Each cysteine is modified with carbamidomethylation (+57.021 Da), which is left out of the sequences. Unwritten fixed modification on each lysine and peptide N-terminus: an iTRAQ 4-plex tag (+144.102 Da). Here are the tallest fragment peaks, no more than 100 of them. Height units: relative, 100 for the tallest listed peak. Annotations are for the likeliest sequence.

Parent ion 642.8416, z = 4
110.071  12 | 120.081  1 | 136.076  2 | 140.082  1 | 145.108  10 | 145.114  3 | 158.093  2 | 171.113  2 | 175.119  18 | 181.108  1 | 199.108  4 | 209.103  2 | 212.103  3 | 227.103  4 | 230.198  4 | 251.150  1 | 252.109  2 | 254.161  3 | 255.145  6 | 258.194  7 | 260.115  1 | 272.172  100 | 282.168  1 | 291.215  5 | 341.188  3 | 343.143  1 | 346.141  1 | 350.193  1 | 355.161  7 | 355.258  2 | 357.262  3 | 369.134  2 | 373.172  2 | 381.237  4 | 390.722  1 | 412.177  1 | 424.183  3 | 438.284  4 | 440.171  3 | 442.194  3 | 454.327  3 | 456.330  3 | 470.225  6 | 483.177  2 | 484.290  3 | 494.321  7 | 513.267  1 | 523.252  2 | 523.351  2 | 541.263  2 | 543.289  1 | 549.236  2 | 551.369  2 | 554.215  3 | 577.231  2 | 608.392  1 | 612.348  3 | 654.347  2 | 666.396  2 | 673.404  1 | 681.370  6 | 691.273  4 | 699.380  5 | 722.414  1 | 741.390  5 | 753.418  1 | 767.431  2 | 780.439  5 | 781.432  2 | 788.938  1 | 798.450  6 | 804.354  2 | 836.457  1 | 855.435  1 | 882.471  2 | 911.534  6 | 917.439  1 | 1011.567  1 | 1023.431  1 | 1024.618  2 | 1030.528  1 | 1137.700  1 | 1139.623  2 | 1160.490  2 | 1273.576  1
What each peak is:
- y(1), 175.12
- y(2), 272.17
- y(5), 543.29
- y(7), 741.39
- y(8), 855.44
- b(1), 258.19
- b(3), 484.29
- b(4), 612.35
- b(5), 699.38
- b(6), 798.45
- b(7), 911.53
- b(8), 1024.62
- b(9), 1137.70
- b(11)++, 673.40
- b(12)++, 753.42
- b(13)++, 788.94
- y(1)-NH3, 158.09
- y(2)-H2O, 254.16
- y(2)-NH3, 255.15
- b(5)-H2O, 681.37
- b(6)-H2O, 780.44
- a(1), 230.20
- internal PT-CO, 171.11
- internal HA-CO, 181.11
- internal PT, 199.11
- internal HA, 209.10
- internal NP, 212.10
- internal PE, 227.10
- internal LH, 251.15
- internal HN, 252.11
- internal PEQ, 355.16
- internal HAC, 369.13
- internal TGVD, 373.17
- internal HACA, 440.17
- internal PEQS, 442.19
- internal PTGVD, 470.23
- internal CAHN, 483.18
- internal PEQSV, 541.26
- internal PEQSVL, 654.35
- immonium H, 110.07
- intact tag, 145.11
Shortlist:
- IPEQSVLLLHACAHNPTGVDPR (99%)
Theoretical neutral mass: 2567.3400 Da; Precursor error: -1.1 ppm; Intensity explained: 73%; Backbone bonds with an ion: 16 of 21; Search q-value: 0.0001; Source protein: Aspartate aminotransferase, mitochondrial (Got2, P05202); Protein positions: 201-222; Order not shown by the fragments: P2-E3, H10-A11, P16-T17, G18-D20

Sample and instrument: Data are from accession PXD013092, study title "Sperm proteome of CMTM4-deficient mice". Species: Mus musculus. Conditions of this sample: material: sperm; itraq mix: Cmtm4 knockout and wild type. Proteolytic enzyme: trypsin. Spectra were acquired on Q Exactive.